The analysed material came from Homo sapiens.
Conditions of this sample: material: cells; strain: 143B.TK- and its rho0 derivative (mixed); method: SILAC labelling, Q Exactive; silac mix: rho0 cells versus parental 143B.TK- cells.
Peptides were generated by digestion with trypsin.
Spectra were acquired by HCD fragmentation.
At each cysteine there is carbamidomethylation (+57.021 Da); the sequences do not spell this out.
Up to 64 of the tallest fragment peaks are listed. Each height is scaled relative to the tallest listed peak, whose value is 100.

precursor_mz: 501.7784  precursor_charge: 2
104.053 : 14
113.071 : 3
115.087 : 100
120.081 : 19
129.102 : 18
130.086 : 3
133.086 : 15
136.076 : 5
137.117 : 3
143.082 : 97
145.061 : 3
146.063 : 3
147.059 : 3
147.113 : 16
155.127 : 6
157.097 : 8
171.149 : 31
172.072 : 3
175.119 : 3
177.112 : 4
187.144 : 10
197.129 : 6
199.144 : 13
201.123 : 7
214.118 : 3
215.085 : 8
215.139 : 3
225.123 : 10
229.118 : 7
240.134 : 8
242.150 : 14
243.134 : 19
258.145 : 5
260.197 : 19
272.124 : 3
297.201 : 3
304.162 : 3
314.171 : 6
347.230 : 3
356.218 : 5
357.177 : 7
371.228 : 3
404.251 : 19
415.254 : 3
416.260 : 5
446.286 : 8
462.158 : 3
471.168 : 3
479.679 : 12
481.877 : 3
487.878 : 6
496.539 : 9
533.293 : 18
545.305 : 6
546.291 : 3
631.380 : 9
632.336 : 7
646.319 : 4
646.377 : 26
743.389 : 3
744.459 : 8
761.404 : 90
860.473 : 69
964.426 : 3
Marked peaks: 115.09 a_1 | 143.08 b_1 | 761.40 y_7 | 860.47 y_8 | 646.38 y_6 | 404.25 y_4 | 260.20 y_2 | 243.13 int(LE) | 129.10 y_1-H2O | 533.29 y_5 | 147.11 y_1 | 242.15 b_2 | 225.12 int(LE-H2O) | 201.12 int(SL) | 229.12 int(DL) | 357.18 b_3 | 258.15 y_5-H2O++ | 130.09 y_1-NH3 | 215.14 int(LE-CO) | 743.39 y_7-H2O | 145.06 int(GS) | 347.23 y_3
Sequence: [+43.0058]-VVDLEGSLK
Estimated probability: 99%
Matched intensity: 66%
Backbone bonds with an ion: 8 of 8
From protein: Leucine-rich repeat-containing protein 47 (LRRC47, Q8N1G4)